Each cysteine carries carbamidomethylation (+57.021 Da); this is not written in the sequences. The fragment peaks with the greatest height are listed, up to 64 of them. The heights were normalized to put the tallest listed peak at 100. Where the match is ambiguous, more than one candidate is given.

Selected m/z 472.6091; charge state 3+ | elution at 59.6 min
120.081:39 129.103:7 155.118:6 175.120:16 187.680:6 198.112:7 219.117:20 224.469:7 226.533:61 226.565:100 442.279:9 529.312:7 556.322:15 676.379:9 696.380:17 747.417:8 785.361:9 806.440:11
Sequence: RGGTLALAFSPIGR - good
Modified residues: none; Elemental formula: C63H106N20O17; Error: +0.7 ppm; Intensity explained: 29%; Cleavages seen: 6 of 13; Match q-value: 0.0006; Precursor neutral mass: 1414.805 Da
Fragment matches: imm(F) (120.081), y1 (175.120), b6 (556.322), y4 (442.279), y6 (676.379), y7 (747.417), y5 (529.312)

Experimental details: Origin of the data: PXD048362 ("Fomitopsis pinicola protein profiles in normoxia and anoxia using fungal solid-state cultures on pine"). Sample species: Fomitopsis pinicola. The protein sample was treated with trypsin for digestion. Measured on Orbitrap Exploris 480.